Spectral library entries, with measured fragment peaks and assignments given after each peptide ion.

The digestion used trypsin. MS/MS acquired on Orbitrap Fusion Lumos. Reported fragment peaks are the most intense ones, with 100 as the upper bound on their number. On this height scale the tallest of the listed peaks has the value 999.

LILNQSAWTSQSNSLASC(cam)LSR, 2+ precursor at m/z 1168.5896
101.071 (76)[Imm-Q]  114.813 (52)  163.602 (82)  165.912 (61)  175.118 (223)[y1]  178.214 (154)
199.180 (371)[a2]  216.097 (95)[int QS]  227.175 (312)[b2]  228.134 (112)[int LN]  243.109 (220)[int NQ]  255.763 (85)
257.936 (80)  262.152 (128)[y2]  272.171 (107)  356.192 (220)[int LNQ]  375.233 (117)[y3]  383.171 (98)
514.263 (142)  535.265 (145)[y4]  622.297 (348)[y5]  626.858 (103)  640.334 (150)  693.332 (401)[y6]
796.404 (98)  806.423 (178)[y7]  893.442 (136)[y8]  1007.499 (140)[y9]  1094.511 (397)[y10]  1095.528 (168)
1207.549 (94)  1222.589 (370)[y11]  1309.610 (769)[y12]  1410.659 (999)[y13]  1596.747 (693)[y14]  1667.782 (379)[y15]
1754.808 (250)[y16]
Probability: 0.99

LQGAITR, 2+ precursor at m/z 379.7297
101.071 (67)[Imm-Q]  110.071 (71)  112.086 (14)[Imm-R-NH3]  115.086 (13)  116.070 (12)  120.081 (19)
128.081 (11)  129.066 (71)[int GA]  129.102 (97)  130.086 (53)  131.118 (223)  143.117 (18)
144.077 (15)  146.092 (13)  147.113 (65)  158.092 (42)[y1-NH3]  166.086 (16)  171.149 (11)
175.119 (257)[y1]  181.108 (16)  192.076 (13)  195.076 (16)  196.144 (26)  197.129 (41)[int IT-H2O]
199.108 (12)  203.102 (32)  208.097 (57)  209.103 (46)  210.110 (30)  211.118 (14)
212.102 (28)  214.155 (66)[a2]  215.139 (13)[int IT]  216.134 (45)  223.071 (11)  223.155 (12)
224.139 (22)[b2-H2O]  225.123 (104)[b2-NH3]  231.095 (11)  234.145 (151)  239.113 (46)  240.097 (86)
241.129 (13)  242.149 (150)[b2]  257.125 (46)[int QGA]  259.139 (130)[y2-NH3]  276.166 (228)[y2]  308.159 (32)
310.150 (16)  320.132 (16)  322.187 (26)  325.186 (33)  326.167 (18)  330.681 (18)
333.213 (55)  341.215 (30)  353.181 (22)[b4-NH3]  370.210 (23)[b4]  372.223 (31)[y3-NH3]  389.250 (266)[y3]
403.171 (36)  419.212 (25)  420.201 (41)  431.165 (43)  432.280 (28)  439.267 (18)
447.209 (53)  448.193 (76)  450.244 (16)  454.229 (21)  482.273 (34)  483.263 (12)
499.298 (147)[y5-H2O]  500.284 (154)[y5-NH3]  516.253 (11)  517.308 (999)[y5]  528.266 (40)  533.282 (27)
543.315 (36)  549.312 (14)  560.301 (13)  561.276 (67)  577.316 (14)  578.303 (34)
588.287 (11)  610.328 (73)  611.317 (32)  627.356 (384)[y6-H2O]  628.341 (410)[y6-NH3]  645.366 (670)[y6]
660.349 (21)  671.310 (23)  672.306 (23)  673.421 (25)  688.349 (101)  689.333 (45)
759.433 (28)  787.420 (12)  788.399 (14)  810.482 (20)
Probability: 0.98